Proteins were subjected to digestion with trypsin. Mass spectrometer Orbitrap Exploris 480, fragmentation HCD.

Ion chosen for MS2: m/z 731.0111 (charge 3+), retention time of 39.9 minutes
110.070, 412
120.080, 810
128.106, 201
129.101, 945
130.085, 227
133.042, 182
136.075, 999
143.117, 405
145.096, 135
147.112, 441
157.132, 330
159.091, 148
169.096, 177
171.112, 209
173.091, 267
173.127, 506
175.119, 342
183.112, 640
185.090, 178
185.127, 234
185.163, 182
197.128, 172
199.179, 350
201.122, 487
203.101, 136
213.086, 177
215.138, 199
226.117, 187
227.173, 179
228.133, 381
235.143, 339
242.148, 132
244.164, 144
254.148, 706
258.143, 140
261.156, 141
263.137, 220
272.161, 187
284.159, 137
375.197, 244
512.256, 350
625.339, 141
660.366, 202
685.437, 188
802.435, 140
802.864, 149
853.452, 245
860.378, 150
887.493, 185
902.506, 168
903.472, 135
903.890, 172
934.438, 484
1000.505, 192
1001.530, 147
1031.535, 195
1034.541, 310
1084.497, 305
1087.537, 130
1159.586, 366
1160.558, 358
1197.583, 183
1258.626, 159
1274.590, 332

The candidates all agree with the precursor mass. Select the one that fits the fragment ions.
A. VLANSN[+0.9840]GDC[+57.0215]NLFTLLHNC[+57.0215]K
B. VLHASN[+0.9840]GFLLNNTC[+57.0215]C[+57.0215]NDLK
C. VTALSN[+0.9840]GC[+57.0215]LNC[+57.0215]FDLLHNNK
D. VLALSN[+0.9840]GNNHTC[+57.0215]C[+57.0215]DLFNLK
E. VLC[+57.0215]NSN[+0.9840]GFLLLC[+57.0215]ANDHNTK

Pick C, VTALSN[+0.9840]GC[+57.0215]LNC[+57.0215]FDLLHNNK.

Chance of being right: 99%
Peaks accounted for:
| m/z | ion |
|---|---|
| 110.070 | immonium H |
| 120.080 | immonium F |
| 129.101 | y1-H2O |
| 130.085 | y1-NH3 |
| 133.042 | immonium C(cam) |
| 147.112 | y1 |
| 173.127 | a2 |
| 183.112 | b2-H2O |
| 201.122 | b2 |
| 244.164 | a3 |
| 254.148 | b3-H2O |
| 261.156 | y2 |
| 272.161 | b3 |
| 375.197 | y3 |
| 512.256 | y4 |
| 625.339 | y5 |
| 802.864 | y13++ |
| 853.452 | y7 |
| 860.378 | y14++ |
| 903.890 | y15++ |
| 1000.505 | y8 |
| 1160.558 | y9 |
| 1274.590 | y10 |